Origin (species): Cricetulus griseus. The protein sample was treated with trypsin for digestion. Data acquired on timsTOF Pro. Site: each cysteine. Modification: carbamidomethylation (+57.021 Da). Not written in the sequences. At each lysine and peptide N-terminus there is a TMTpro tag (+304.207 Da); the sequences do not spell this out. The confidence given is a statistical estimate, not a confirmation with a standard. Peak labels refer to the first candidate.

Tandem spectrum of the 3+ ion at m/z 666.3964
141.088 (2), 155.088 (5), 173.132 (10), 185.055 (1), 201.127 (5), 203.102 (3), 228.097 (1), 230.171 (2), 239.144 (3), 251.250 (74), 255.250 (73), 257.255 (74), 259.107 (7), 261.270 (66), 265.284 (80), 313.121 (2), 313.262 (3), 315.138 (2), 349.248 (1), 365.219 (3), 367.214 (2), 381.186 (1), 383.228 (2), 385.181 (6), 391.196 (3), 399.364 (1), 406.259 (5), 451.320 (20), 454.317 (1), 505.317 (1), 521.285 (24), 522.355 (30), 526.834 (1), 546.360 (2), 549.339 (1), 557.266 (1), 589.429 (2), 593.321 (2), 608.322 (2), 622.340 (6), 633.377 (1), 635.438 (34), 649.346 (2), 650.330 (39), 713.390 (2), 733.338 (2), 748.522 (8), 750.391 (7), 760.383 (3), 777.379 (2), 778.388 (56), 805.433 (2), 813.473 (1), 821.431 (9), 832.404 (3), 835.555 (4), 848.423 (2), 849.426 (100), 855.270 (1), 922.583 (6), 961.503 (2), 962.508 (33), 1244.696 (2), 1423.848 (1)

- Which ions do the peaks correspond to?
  [(451.32, "y1 +K"), (522.36, "y2 +A"), (635.44, "y3 +L"), (748.52, "y4 +I"), (835.56, "y5 +S"), (922.58, "y6 +S"), (406.26, "b1 +T"), (521.29, "b2 +D"), (650.33, "b3 +E"), (778.39, "b4 +Q"), (849.43, "b5 +A"), (962.51, "b6 +L"), (760.38, "b4-18"), (832.40, "b5-17"), (622.34, "a3"), (750.39, "a4"), (821.43, "a5")]

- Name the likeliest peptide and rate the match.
  #1 TDEQALLSSILAK	confident

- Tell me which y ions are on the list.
  y1, y2, y3, y4, y5 and y6.

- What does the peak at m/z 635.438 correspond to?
  The ion y3 accounts for m/z 635.438: the last 3 residues (LAK), charge 1+.

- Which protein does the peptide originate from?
  Ragulator complex protein LAMTOR1 (H671_3g8566, A0A061IFA5), residues 131 to 143; number of other genes with the same peptide: 1.